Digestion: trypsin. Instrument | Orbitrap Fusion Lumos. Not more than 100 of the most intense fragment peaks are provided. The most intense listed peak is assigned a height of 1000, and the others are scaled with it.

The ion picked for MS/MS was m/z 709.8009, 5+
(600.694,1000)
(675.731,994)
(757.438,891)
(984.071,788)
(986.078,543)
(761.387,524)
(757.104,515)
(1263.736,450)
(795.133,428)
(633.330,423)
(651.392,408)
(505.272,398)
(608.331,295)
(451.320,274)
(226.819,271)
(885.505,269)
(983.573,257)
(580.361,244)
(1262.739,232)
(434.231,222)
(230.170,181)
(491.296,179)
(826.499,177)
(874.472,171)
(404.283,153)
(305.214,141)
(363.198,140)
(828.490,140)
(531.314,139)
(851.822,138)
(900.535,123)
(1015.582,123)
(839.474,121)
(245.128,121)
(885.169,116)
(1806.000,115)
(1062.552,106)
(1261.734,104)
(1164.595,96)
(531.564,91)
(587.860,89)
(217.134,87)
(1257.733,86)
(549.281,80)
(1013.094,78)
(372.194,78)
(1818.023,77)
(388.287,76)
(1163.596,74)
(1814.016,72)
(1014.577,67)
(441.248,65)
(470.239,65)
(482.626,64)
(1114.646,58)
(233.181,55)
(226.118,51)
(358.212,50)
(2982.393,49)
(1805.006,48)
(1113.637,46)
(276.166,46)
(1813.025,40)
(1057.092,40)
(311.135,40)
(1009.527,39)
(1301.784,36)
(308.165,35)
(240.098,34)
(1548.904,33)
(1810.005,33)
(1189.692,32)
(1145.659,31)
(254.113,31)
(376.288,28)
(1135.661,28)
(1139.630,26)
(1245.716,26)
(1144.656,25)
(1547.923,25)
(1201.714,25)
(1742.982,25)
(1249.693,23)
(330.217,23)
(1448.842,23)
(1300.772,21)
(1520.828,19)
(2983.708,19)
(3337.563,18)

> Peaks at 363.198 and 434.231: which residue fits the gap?
A difference of 71.033 is observed; it matches alanine (A), residue mass 71.037.

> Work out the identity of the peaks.
276.166 → y2
363.198 → y3
434.231 → y4
505.272 → y5
633.330 → y6
761.387 → y7
874.472 → y8
1062.552 → y10
1163.596 → y11
549.281 → b2
491.296 → b3^2
900.535 → b8^2
600.694 → b8^3
1013.094 → b11^2
675.731 → b11^3
757.104 → b13^3
308.165 → y6-H2O^2
372.194 → y7-H2O^2
531.314 → b4-NH3^2
226.118 → internal PGA
358.212 → internal PFI
441.248 → internal LQQA
470.239 → internal PGAPF
305.214 → tag ion
757.438 → b13^3+i
1164.595 → y11+i

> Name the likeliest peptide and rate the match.
(+304.21)-EDK(+304.21)PTTSK(+304.21)PGAPFITSTLQQAASTR
How sure: 99%
Alternatives: none

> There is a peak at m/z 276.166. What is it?
The peak at m/z 276.166 is the ion y2, which here means the last 2 residues (TR), charge 1+.